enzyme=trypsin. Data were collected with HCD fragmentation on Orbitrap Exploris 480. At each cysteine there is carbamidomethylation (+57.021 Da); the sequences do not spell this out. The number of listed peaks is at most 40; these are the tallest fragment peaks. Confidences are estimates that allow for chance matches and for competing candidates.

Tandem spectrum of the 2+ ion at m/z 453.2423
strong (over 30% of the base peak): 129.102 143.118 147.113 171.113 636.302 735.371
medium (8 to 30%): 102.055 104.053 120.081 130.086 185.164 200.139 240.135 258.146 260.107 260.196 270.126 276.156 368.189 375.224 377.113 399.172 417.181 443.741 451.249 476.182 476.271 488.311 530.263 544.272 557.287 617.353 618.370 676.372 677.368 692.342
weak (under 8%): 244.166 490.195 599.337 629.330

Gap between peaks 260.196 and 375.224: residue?
Between the peaks lies a gap of 115.028, matching aspartate (D), for which the residue mass is 115.027.

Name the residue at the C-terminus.
K = lysine.

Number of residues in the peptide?
Number of residues: 8.

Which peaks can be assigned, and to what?
y1+ = 147.113, y2+ = 260.196, y3+ = 375.224, y4+ = 476.271, y5+ = 636.302, y6+ = 735.371, y6++ = 368.189, b2+ = 171.113, y1-H2O+ = 129.102, y1-NH3+ = 130.086, a2+ = 143.118, int. VC = 260.107, int. CTD = 377.113, int. VCTD = 476.182, int. CTDL = 490.195

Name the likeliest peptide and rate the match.
GLVCTDLK [near certain]

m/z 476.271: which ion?
The ion y4+ accounts for m/z 476.271: the last 4 residues (TDLK), charge 1+.